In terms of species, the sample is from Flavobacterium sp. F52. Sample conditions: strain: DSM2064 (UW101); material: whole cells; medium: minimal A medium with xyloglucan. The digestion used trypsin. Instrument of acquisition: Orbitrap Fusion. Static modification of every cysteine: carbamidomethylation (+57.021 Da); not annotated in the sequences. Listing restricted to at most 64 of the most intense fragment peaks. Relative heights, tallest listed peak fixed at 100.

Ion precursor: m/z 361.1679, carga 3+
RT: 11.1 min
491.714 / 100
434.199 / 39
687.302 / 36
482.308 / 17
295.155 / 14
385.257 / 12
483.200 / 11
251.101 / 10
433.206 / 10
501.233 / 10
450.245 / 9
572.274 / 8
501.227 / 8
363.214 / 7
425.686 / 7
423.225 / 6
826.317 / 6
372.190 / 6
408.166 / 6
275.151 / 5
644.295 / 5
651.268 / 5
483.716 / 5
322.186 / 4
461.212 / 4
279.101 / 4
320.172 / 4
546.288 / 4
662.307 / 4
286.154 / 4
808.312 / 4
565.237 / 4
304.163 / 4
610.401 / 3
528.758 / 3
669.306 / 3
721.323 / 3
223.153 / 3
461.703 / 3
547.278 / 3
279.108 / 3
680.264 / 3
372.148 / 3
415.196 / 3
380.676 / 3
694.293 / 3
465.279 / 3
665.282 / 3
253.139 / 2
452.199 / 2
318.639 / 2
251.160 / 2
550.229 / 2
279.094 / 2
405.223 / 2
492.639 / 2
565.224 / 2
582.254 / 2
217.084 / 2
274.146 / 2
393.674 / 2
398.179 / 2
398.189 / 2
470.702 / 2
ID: VDYDREER, 0.99
Modifications: none
Monoisotopic mass: 1080.4836 Da
Precursor mass error: -1.6 ppm
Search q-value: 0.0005
Neutral mass: 1080.482 Da
Stretches of unproven order: Y3-D4, E7-R8
Annotated peaks:
491.714 / 100 y7 2+
434.199 / 39 y6 2+
687.302 / 36 y5-NH3
482.308 / 17 ?
295.155 / 14 y4 2+
385.257 / 12 ?
483.200 / 11 y7-NH3 2+
251.101 / 10 ?
433.206 / 10 y3
501.233 / 10 ?
450.245 / 9 ?
572.274 / 8 y4-NH3
501.227 / 8 ?
363.214 / 7 ?
425.686 / 7 y6-NH3 2+
423.225 / 6 ?
826.317 / 6 ?
372.190 / 6 ?
408.166 / 6 ?
275.151 / 5 ?
644.295 / 5 ?
651.268 / 5 ?
483.716 / 5 ?
322.186 / 4 ?
461.212 / 4 ?
279.101 / 4 ?
320.172 / 4 ?
546.288 / 4 ?
662.307 / 4 ?
286.154 / 4 y2-H2O
808.312 / 4 ?
565.237 / 4 ?
304.163 / 4 y2
610.401 / 3 ?
528.758 / 3 ?
669.306 / 3 ?
721.323 / 3 ?
223.153 / 3 ?
461.703 / 3 ?
547.278 / 3 ?
279.108 / 3 ?
680.264 / 3 ?
372.148 / 3 ?
415.196 / 3 y3-H2O
380.676 / 3 ?
694.293 / 3 ?
465.279 / 3 ?
665.282 / 3 ?
253.139 / 2 ?
452.199 / 2 ?
318.639 / 2 ?
251.160 / 2 ?
550.229 / 2 ?
279.094 / 2 ?
405.223 / 2 ?
492.639 / 2 ?
565.224 / 2 ?
582.254 / 2 ?
217.084 / 2 ?
274.146 / 2 ?
393.674 / 2 ?
398.179 / 2 ?
398.189 / 2 ?
470.702 / 2 ?